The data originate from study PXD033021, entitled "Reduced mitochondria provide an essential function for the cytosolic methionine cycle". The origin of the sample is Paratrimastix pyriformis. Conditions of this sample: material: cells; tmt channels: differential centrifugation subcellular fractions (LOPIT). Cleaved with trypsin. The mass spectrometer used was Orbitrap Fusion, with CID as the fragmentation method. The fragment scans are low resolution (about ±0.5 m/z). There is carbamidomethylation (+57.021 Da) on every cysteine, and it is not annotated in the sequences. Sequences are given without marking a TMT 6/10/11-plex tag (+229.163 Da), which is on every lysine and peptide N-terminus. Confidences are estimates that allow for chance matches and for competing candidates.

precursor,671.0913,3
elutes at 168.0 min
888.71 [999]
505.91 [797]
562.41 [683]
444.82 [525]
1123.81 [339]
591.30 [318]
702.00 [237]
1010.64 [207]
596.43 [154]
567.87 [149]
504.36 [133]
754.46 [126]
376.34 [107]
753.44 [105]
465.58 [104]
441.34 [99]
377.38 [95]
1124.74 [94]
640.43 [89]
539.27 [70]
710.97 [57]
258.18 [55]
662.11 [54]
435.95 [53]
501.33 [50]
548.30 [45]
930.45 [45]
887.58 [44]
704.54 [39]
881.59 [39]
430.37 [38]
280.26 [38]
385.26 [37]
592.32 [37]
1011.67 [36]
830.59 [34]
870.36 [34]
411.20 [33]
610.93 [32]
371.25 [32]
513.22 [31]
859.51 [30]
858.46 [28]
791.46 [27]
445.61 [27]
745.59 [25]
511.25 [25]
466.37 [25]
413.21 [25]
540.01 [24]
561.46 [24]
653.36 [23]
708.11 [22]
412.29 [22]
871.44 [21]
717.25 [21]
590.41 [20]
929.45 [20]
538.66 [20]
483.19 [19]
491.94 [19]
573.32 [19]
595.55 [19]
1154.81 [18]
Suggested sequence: ILALLQEIPSISQK (firm, 99%)
Modified residues: only the fixed ones
Precursor error: +1.3 ppm
Explained intensity: 76%
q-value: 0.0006
Protein match: DNA-directed RNA polymerase III subunit RPC6 (PAPYR_2943, A0ABQ8UQY9)
Residues: 12-25
Protein's organism: Paratrimastix pyriformis
Precursor neutral mass: 2010.252 Da
Ions assigned: 376.34: y1, 504.36: y2, 591.30: y3, 704.54: y4, 791.46: y5, 888.71: y6, 444.82: y6(2+), 501.33: y7(2+), 640.43: b4, 753.44: b5, 881.59: b6, 441.34: b6(2+), 1010.64: b7, 505.91: b7(2+), 1123.81: b8, 562.41: b8(2+), 610.93: b9(2+), 710.97: b11(2+), 754.46: b12(2+), 702.00: b11-H2O(2+), 592.32: y3+i, 1011.67: b7+i, 1124.74: b8+i